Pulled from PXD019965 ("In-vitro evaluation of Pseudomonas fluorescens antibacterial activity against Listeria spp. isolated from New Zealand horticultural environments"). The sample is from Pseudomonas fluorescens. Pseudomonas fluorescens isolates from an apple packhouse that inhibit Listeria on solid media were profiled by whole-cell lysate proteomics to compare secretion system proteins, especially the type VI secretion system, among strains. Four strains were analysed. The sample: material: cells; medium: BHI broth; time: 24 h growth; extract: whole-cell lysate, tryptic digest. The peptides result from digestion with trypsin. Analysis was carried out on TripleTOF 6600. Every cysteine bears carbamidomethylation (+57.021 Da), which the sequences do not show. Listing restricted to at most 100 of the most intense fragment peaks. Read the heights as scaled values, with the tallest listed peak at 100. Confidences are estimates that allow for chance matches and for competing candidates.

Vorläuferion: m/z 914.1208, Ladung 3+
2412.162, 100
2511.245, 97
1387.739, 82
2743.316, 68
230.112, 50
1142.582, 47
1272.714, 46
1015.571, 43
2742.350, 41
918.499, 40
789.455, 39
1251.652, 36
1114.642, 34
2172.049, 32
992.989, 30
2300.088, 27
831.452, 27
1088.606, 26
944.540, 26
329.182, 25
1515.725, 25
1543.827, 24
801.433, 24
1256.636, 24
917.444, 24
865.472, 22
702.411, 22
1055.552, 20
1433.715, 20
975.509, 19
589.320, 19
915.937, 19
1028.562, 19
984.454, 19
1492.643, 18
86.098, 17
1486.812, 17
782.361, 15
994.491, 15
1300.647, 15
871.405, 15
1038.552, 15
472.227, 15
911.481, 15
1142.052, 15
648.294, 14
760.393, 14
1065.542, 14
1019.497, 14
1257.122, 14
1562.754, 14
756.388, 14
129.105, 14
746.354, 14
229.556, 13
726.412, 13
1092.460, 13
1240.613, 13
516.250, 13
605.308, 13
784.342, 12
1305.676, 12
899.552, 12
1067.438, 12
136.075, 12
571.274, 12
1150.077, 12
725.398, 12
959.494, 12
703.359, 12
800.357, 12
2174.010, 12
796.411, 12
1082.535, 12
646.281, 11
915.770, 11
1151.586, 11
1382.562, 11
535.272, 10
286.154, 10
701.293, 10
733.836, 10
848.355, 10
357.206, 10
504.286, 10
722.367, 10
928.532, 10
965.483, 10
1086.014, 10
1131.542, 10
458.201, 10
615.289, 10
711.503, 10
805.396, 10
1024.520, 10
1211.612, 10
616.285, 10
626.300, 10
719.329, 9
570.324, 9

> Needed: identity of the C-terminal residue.
R = arginine.

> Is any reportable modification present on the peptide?
Nope.

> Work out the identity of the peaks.
789.46 -> y7 | 918.50 -> y8 | 1055.55 -> y9 | 1142.58 -> y10 | 1305.68 -> y11 | 1433.72 -> y12 | 1562.75 -> y13 | 992.99 -> y16++ | 1086.01 -> y17++ | 2412.16 -> y19 | 2511.25 -> y20 | 230.11 -> b2 | 329.18 -> b3 | 570.32 -> b5 | 1038.55 -> y9-NH3 | 984.45 -> y16-NH3++ | 86.10 -> imm L/I | 136.08 -> imm Y

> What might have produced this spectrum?
#1 TQVLQWQFFEQYSHEPYIAVAR, probability 99%

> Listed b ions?
b2, b3 and b5.

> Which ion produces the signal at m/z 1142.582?
The peak at m/z 1142.582 belongs to y10, i.e. the last 10 residues (SHEPYIAVAR), charge 1+.